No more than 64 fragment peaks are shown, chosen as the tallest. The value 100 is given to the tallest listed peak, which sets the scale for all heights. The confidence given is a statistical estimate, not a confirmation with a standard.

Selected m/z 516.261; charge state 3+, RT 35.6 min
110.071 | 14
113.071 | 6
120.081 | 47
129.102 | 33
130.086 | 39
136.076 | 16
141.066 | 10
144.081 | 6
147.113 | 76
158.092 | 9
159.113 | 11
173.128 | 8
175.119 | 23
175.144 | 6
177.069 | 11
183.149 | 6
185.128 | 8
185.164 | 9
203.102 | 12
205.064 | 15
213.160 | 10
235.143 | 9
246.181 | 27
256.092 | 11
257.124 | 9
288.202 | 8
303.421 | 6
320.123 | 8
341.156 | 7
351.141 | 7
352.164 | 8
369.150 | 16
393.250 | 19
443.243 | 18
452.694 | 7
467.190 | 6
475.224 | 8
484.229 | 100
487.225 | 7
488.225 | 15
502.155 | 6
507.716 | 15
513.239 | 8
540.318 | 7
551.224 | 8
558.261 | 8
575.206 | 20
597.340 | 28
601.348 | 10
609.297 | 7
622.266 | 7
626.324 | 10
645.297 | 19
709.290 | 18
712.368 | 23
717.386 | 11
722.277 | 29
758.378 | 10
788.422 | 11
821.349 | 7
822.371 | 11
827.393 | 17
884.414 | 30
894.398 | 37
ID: NAAQQLVLSADNM(ox)R
Estimated confidence: 0.90
Other possibilities: none close
Modified residues: oxidation on M13
Molecular formula: C62H107N21O23S
Monoisotopic mass: 1545.7569 Da
Explained intensity: 15%
Backbone bonds with an ion: 8 of 13
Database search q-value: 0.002
From protein: ESX-1 secretion-associated protein EspB (espB, P9WJD9)
Protein's organism: Mycobacterium tuberculosis
Measured neutral mass: 1545.761 Da
Order not shown by the fragments: N1-A3, D11-M13
Peak assignments: 175.119 y1, 645.297 y6-CH4SO, 709.290 y6, 822.371 y7, 758.378 y7-CH4SO, 626.324 b6, 257.124 b3, 158.092 a2, 551.224 y4, 513.239 b5, 558.261 y5-CH4SO, 487.225 y4-CH4SO, 622.266 y5, 609.297 b6-NH3
Likely co-fragmented peptide: M(ox)GDDGFFVK (2+), giving 147.113 y1, 205.064 b2, 246.181 y2, 393.250 y3, 540.318 y4, 597.340 y5, 712.368 y6, 827.393 y7, 884.414 y8

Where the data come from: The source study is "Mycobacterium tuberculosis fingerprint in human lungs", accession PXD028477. Organisms in this study: Homo sapiens and Mycobacterium tuberculosis H37Rv. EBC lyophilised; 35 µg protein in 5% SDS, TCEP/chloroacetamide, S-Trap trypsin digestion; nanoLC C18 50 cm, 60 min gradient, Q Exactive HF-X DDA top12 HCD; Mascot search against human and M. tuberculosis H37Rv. Sample details: material: exhaled breath condensate; extract: total protein, trypsin digest. For digestion, trypsin was used. Spectra from Q Exactive HF-X.